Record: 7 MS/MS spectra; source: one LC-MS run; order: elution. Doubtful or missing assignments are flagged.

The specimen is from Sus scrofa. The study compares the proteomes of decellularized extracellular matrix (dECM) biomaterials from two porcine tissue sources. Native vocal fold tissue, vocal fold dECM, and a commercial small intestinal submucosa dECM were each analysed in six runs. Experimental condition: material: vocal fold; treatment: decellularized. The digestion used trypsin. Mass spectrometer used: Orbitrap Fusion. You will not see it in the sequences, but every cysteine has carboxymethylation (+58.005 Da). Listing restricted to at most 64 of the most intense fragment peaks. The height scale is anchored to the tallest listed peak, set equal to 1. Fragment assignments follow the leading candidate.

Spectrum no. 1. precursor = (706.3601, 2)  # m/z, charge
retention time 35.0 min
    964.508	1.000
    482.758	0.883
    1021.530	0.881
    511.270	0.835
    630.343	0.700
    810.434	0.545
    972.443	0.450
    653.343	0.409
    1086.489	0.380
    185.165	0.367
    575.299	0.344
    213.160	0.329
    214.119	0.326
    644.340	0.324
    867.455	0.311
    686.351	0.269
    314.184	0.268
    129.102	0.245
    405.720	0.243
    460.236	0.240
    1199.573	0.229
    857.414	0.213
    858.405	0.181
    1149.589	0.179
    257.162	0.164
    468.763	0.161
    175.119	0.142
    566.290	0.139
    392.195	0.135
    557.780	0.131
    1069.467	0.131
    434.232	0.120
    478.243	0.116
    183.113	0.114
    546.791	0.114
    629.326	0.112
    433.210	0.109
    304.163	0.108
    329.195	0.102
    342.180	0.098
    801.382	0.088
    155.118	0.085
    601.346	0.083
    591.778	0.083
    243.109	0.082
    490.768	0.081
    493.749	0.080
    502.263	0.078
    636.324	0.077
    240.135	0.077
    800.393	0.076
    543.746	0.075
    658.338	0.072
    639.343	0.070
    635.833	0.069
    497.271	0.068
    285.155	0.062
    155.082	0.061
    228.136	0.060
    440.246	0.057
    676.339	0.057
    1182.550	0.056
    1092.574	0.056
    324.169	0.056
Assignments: 175.119 y1 +R | 304.163 y2 +E | 433.210 y3 +E | 629.326 y5 +PV | 686.351 y6 +G | 800.393 y7 +N | 857.414 y8 +G | 972.443 y9 +N[Deamidated] | 1086.489 y10 +N | 543.746 y10++ | 1199.573 y11 +I | 213.160 b2 +LV | 1069.467 y10-NH3 | 1182.550 y11-NH3 | 591.778 y11-NH3++ | 185.165 a2
Proposed peptide: LVINN[Deamidated]GNGPVEER
Reliability: 80%
Close rivals: LVINNGN[Deamidated]GPVEER (prob. 20%)
Precursor neutral mass: 1410.706 Da

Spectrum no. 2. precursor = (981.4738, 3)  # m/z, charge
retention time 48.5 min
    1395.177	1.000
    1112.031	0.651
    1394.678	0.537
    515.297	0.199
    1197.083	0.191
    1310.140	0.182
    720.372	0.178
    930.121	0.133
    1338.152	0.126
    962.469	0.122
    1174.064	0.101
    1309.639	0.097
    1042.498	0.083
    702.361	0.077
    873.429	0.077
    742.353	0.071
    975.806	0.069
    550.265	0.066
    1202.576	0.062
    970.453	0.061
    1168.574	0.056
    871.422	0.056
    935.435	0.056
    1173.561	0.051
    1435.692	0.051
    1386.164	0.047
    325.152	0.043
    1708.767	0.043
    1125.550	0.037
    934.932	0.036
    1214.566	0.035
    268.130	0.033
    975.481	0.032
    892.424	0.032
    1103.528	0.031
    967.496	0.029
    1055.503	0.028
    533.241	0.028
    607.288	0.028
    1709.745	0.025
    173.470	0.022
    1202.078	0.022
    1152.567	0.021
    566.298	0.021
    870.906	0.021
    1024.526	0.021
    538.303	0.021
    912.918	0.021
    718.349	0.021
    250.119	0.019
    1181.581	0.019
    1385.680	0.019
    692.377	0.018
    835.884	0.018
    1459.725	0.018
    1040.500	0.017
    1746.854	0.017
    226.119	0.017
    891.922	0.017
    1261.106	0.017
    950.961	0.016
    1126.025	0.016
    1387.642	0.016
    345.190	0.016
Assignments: 345.190 y3 +P[Oxidation]GR | 515.297 y5 +GL | 1042.498 y11 | 742.353 y15++ | 870.906 y18++ +AGE | 934.932 y20++ +GA | 970.453 y21++ +A | 1055.503 y23++ +GL | 1112.031 y24++ +P[Oxidation] | 1168.574 y25++ +L | 1197.083 y26++ +G | 1261.106 y27++ +Q | 1309.639 y28++ +P | 1338.152 y29++ +G | 1394.678 y30++ +P[Oxidation] | 930.121 y30+++ | 962.469 y31+++ +P | 268.130 b3 +GPP[Oxidation] | 325.152 b4 +G | 550.265 b6 +PQ | 607.288 b7 +G | 720.372 b8 +L | 1459.725 b17 | 950.961 b21++ | 1214.566 b27++ | 1385.680 y30-H2O++ | 1386.164 y30-NH3++ | 250.119 b3-H2O | 533.241 b6-NH3 | 702.361 b8-H2O | 692.377 a8 | 975.481 precursor-H2O+++ | 975.806 precursor-NH3+++ | 226.119 internal PQ | 566.298 internal P[Oxidation]GPQGL | 935.435 y20++ M+1 | 1310.140 y28++ M+1 | 1395.177 y30++ M+1
Proposed peptide: GPP[Oxidation]GPQGLP[Oxidation]GLAGAAGEP[Oxidation]GRDGNPGSDGLP[Oxidation]GR
Reliability: 75%
Precursor neutral mass: 2941.400 Da

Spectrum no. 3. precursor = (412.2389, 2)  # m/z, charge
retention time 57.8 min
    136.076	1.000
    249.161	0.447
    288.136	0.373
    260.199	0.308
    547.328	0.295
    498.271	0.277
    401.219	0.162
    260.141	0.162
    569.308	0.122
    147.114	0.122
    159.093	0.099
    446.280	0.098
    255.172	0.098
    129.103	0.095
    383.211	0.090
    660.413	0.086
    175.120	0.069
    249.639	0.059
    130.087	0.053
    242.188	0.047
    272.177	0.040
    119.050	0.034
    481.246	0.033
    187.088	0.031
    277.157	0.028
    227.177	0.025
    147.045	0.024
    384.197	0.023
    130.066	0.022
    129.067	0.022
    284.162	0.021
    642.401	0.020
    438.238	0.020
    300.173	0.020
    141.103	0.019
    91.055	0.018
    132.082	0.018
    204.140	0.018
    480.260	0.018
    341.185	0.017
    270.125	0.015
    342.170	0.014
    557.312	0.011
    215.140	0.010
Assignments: 175.120 y1 +R | 401.219 y3 +PE | 498.271 y4 +P | 249.639 y4++ | 569.308 y5 +A | 255.172 b2 +[Formyl]-II | 383.211 y3-H2O | 480.260 y4-H2O | 481.246 y4-NH3 | 227.177 a2
Proposed peptide: [Formyl]-IIAPPER
Reliability: 90%
Precursor mass error: +4.0 ppm | Precursor neutral mass: 822.463 Da

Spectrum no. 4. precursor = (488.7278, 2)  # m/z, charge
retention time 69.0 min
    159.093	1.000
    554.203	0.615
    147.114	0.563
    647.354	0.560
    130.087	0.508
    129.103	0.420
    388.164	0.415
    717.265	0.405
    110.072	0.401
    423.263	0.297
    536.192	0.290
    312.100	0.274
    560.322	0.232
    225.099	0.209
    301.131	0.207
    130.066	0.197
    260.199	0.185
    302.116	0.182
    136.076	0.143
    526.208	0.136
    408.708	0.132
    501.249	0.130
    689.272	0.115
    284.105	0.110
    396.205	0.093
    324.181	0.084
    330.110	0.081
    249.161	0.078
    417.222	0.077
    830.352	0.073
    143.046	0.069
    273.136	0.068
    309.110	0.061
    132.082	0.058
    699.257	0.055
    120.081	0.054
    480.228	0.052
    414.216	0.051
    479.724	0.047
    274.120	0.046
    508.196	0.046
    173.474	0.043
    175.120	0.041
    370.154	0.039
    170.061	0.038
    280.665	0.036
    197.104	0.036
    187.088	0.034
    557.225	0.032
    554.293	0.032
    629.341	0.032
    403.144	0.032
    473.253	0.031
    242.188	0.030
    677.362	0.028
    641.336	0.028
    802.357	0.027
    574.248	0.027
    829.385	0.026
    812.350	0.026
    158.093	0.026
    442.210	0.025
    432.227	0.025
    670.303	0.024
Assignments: 147.114 y1 +K | 260.199 y2 +L | 423.263 y3 +Y | 560.322 y4 +H | 280.665 y4++ | 647.354 y5 +S | 324.181 y5++ | 417.222 y6++ +W | 330.110 b2 +[Formyl]-DW | 554.203 b4 +SH | 717.265 b5 +Y | 830.352 b6 +L | 129.103 y1-H2O | 130.087 y1-NH3 | 242.188 y2-H2O | 629.341 y5-H2O | 408.708 y6-NH3++ | 312.100 b2-H2O | 536.192 b4-H2O | 699.257 b5-H2O | 302.116 a2 | 526.208 a4 | 689.272 a5 | 802.357 a6 | 479.724 precursor-H2O++ | 197.104 internal SH-CO | 225.099 internal SH | 273.136 internal HY-CO | 274.120 internal WS | 301.131 internal HY | 370.154 internal SHY-H2O | 388.164 internal SHY | 414.216 internal HYL | 501.249 internal SHYL | 574.248 internal WSHY | 110.072 immonium H | 136.076 immonium Y | 159.093 immonium W | 480.228 precursor-H2O++ M+1
Proposed peptide: [Formyl]-DWSHYLK
Reliability: 90%
Precursor mass error: -4.1 ppm | From protein: Keratin 18 (KRT18, A0A5G2RBD3) | Precursor neutral mass: 975.441 Da

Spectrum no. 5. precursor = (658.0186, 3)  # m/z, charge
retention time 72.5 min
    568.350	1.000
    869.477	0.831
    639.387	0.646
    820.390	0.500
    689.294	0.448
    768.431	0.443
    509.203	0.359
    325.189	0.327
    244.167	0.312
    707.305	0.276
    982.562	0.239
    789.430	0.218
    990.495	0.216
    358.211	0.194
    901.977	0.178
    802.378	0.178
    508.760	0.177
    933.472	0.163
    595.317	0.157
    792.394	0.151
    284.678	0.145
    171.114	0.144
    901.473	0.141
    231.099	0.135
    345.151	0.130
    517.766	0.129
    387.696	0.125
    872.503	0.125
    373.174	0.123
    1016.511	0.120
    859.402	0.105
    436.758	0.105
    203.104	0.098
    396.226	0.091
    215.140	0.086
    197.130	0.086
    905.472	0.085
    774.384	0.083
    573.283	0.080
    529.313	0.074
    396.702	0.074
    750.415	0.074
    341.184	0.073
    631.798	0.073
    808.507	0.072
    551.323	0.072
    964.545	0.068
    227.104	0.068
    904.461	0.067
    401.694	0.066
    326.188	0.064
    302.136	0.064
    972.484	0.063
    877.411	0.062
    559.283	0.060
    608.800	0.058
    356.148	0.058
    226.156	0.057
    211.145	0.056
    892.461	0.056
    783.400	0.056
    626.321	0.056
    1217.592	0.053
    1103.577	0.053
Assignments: 244.167 y2 +PK | 358.211 y3 +N | 568.350 y5 +PL | 284.678 y5++ | 639.387 y6 +A | 768.431 y7 +E | 869.477 y8 +T | 982.562 y9 +L | 901.473 y16++ | 171.114 b2 +VA | 877.411 b8 | 990.495 b9 +L | 1103.577 b10 +L | 226.156 y2-H2O | 341.184 y3-NH3 | 551.323 y5-NH3 | 750.415 y7-H2O | 964.545 y9-H2O | 859.402 b8-H2O | 972.484 b9-H2O | 197.130 internal TL-H2O | 203.104 internal TE-CO | 211.145 internal PL | 215.140 internal TL | 231.099 internal TE | 302.136 internal TEA | 325.189 internal PLN | 396.226 internal APLN | 509.203 internal P[Oxidation]EEH | 707.305 internal P[Oxidation]EEHPT | 901.977 y16++ M+1
Proposed peptide: VAP[Oxidation]EEHPTLLTEAPLNPK
Reliability: 30%
Close rivals: VAPEEHP[Oxidation]TLLTEAPLNPK (prob. 30%); VAPEEH[Oxidation]PTLLTEAPLNPK (prob. 10%)
Precursor neutral mass: 1971.034 Da

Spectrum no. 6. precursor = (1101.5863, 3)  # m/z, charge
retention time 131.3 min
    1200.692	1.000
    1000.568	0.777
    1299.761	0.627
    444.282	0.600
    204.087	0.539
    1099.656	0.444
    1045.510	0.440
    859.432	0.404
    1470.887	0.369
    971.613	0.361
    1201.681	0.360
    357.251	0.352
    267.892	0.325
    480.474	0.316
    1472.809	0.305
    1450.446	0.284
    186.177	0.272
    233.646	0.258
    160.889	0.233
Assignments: 357.251 y3 +PLK | 444.282 y4 +S | 1000.568 y9 | 1099.656 y10 +V | 1200.692 y11 +T | 1299.761 y12 +V | 859.432 b10
Proposed peptide: GGLGSGMSLVGGYGGPSGLGGITAVTVN[Deamidated]QSLLSPLK
Reliability: 45%
Close rivals: GGLGSGMSLVGGYGGPSGLGGITAVTVNQ[Deamidated]SLLSPLK (prob. 10%)
Precursor neutral mass: 3301.737 Da

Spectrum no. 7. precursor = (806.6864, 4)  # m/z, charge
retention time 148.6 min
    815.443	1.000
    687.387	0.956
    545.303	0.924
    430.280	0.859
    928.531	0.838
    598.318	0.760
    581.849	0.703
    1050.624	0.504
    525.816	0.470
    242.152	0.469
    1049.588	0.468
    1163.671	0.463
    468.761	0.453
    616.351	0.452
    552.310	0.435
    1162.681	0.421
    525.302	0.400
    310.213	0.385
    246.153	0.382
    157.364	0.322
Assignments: 246.153 y2 +AR | 430.280 y4 +AL | 545.303 y5 +N[Deamidated] | 616.351 y6 +A | 687.387 y7 +A | 815.443 y8 +Q | 928.531 y9 +L | 242.152 b2 +IQ | 598.318 b5 +EQV | 1049.588 b9 | 1162.681 b10 +L
Proposed peptide: IQEQVPQLLLLLTAGPSEDSYLQAAN[Deamidated]ALAR
Reliability: 90%
Precursor mass error: +0.9 ppm | Precursor neutral mass: 3222.716 Da